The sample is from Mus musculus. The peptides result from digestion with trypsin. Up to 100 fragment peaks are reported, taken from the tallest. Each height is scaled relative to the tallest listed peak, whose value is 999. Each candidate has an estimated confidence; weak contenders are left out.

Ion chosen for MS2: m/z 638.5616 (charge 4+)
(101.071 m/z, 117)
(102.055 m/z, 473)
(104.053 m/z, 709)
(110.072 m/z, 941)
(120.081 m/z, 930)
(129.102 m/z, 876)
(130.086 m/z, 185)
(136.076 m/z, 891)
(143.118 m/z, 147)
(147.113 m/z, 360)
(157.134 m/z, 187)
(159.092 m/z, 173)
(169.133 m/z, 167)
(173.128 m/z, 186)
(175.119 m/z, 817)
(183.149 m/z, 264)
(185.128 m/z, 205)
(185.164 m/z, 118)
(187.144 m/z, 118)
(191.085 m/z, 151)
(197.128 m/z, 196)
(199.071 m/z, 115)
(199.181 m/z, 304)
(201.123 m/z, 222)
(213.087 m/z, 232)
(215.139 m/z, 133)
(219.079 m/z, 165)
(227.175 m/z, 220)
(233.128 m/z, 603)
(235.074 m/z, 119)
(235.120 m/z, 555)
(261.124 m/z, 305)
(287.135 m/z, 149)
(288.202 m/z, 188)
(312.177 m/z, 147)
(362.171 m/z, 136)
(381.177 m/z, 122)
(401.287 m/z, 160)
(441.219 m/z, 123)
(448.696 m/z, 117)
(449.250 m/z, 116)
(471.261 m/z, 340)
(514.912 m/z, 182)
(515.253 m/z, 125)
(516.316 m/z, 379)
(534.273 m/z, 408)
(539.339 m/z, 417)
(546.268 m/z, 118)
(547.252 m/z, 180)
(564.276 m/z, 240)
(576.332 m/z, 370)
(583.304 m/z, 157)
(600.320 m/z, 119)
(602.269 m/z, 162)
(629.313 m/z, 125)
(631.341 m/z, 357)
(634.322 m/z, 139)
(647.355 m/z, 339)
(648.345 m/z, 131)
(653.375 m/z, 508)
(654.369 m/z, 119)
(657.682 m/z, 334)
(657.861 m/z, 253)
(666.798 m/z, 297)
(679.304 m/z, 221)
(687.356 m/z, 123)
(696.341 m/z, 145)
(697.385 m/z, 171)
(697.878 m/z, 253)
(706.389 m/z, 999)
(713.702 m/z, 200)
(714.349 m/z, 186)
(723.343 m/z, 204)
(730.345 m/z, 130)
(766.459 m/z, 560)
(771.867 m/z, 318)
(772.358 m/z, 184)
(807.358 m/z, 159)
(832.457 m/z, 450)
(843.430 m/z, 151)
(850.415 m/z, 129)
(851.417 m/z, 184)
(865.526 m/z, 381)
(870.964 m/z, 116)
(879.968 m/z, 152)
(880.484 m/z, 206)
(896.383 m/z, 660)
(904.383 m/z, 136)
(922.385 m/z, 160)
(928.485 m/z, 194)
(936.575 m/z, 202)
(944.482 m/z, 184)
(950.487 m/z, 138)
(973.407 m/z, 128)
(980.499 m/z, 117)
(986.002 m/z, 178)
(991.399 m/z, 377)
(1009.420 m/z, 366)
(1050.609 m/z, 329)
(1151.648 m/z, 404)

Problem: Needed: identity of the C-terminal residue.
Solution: Arginine, symbol R.

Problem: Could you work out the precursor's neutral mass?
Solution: Mass (neutral) 2550.217 Da, computed as (m/z − 1.00728) × 4.

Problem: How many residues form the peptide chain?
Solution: Residues: 22.

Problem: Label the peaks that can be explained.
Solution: y1 +R (175.119), y2 +L (288.202), y4 +EV (516.316), y5 +H (653.375), y6 +I (766.459), y7 +V (865.526), y8 +A (936.575), y9 +N (1050.609), y10 +T (1151.648), y10++ (576.332), y11++ +Y (657.861), y12++ +P (706.389), y12+++ (471.261), b2 +HP (235.120), b4 +TL (449.250), b5 +D (564.276), b6 +D (679.304), b7 +Q (807.358), b8 +D (922.385), b9 +S (1009.420), y12-H2O++ (697.385), y12-NH3++ (697.878), b5-H2O (546.268), b8-H2O (904.383), b9-H2O (991.399), internal TL-CO (187.144), internal SM-CO (191.085), internal TL-H2O (197.128), internal TL (215.139), internal SM (219.079), internal PY-CO (233.128), internal PY (261.124), internal TNA (287.135), internal PYT (362.171), internal PYTNA (547.252), imm Q (101.071), imm E (102.055), imm M (104.053), imm H (110.072), imm Y (136.076)

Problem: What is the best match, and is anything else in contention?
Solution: HPTLDDQDSMPYTNAVIHEVLR, 99%

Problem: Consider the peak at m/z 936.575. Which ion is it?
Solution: The ion at m/z 936.575 is y8, corresponding to the last 8 residues (AVIHEVLR), charge 1+.

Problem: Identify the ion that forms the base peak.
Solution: The ion observed at m/z 706.389 is y12++. It represents the last 12 residues (PYTNAVIHEVLR), charge 2+.